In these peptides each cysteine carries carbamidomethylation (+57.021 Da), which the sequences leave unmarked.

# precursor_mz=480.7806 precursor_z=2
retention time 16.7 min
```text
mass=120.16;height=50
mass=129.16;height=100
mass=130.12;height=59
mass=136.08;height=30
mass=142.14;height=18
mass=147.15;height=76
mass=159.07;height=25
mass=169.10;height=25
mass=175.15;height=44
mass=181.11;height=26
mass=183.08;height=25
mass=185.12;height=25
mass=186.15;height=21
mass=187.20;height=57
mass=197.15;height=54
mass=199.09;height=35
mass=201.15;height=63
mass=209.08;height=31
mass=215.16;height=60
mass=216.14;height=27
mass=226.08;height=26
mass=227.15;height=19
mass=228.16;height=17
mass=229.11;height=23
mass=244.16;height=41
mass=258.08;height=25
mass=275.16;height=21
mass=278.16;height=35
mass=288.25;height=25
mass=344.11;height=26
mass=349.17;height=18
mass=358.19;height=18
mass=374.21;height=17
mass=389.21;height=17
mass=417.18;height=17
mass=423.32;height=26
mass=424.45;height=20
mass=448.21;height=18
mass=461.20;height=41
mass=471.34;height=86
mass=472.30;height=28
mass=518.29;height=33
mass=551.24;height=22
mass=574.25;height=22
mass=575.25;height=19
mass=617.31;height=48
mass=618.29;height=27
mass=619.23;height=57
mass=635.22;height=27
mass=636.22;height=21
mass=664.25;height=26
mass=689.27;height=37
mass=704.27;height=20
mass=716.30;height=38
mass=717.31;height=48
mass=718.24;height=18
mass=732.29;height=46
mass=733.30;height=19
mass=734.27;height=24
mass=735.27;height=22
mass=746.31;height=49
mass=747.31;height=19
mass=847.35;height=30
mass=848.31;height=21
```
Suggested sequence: LTGQIVAMK
Chance of being right: 0.99
Runners-up: n/a
PTMs: none
Elemental formula: C42H77N11O12S
Monoisotopic mass: 959.5474 Da
Precursor error: -0.8 ppm
Matched intensity: 24%
Cleavages seen: 7 of 8
Protein match: Cyclin-dependent kinase 1 (Cdk1, P23572)
Species: Drosophila melanogaster
Measured neutral mass: 959.547 Da
Residues whose order the peaks leave open: Q4-I5
Assignments:
```text
mass=120.16;height=50 <unknown>
mass=129.16;height=100 <unknown>
mass=130.12;height=59 <unknown>
mass=136.08;height=30 <unknown>
mass=142.14;height=18 <unknown>
mass=147.15;height=76 <y1>
mass=159.07;height=25 <unknown>
mass=169.10;height=25 <unknown>
mass=175.15;height=44 <unknown>
mass=181.11;height=26 <unknown>
mass=183.08;height=25 <unknown>
mass=185.12;height=25 <unknown>
mass=186.15;height=21 <unknown>
mass=187.20;height=57 <a2>
mass=197.15;height=54 <b2-H2O>
mass=199.09;height=35 <unknown>
mass=201.15;height=63 <unknown>
mass=209.08;height=31 <unknown>
mass=215.16;height=60 <b2>
mass=216.14;height=27 <unknown>
mass=226.08;height=26 <unknown>
mass=227.15;height=19 <unknown>
mass=228.16;height=17 <unknown>
mass=229.11;height=23 <unknown>
mass=244.16;height=41 <a3>
mass=258.08;height=25 <unknown>
mass=275.16;height=21 <unknown>
mass=278.16;height=35 <y2>
mass=288.25;height=25 <unknown>
mass=344.11;height=26 <unknown>
mass=349.17;height=18 <y3>
mass=358.19;height=18 <unknown>
mass=374.21;height=17 <unknown>
mass=389.21;height=17 <unknown>
mass=417.18;height=17 <unknown>
mass=423.32;height=26 <unknown>
mass=424.45;height=20 <unknown>
mass=448.21;height=18 <y4>
mass=461.20;height=41 <unknown>
mass=471.34;height=86 <unknown>
mass=472.30;height=28 <unknown>
mass=518.29;height=33 <unknown>
mass=551.24;height=22 <unknown>
mass=574.25;height=22 <unknown>
mass=575.25;height=19 <unknown>
mass=617.31;height=48 <unknown>
mass=618.29;height=27 <unknown>
mass=619.23;height=57 <unknown>
mass=635.22;height=27 <unknown>
mass=636.22;height=21 <unknown>
mass=664.25;height=26 <unknown>
mass=689.27;height=37 <y6>
mass=704.27;height=20 <unknown>
mass=716.30;height=38 <unknown>
mass=717.31;height=48 <unknown>
mass=718.24;height=18 <unknown>
mass=732.29;height=46 <unknown>
mass=733.30;height=19 <unknown>
mass=734.27;height=24 <unknown>
mass=735.27;height=22 <unknown>
mass=746.31;height=49 <y7>
mass=747.31;height=19 <y7 13C>
mass=847.35;height=30 <y8>
mass=848.31;height=21 <y8 13C>
```

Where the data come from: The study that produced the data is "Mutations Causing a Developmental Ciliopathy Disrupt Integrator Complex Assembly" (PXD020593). Species in the dataset: Drosophila melanogaster and Homo sapiens. The sample: strain: S2. The protease used was trypsin. For these measurements the instrument was Orbitrap Fusion. Fragment m/z values are accurate only to about 0.5.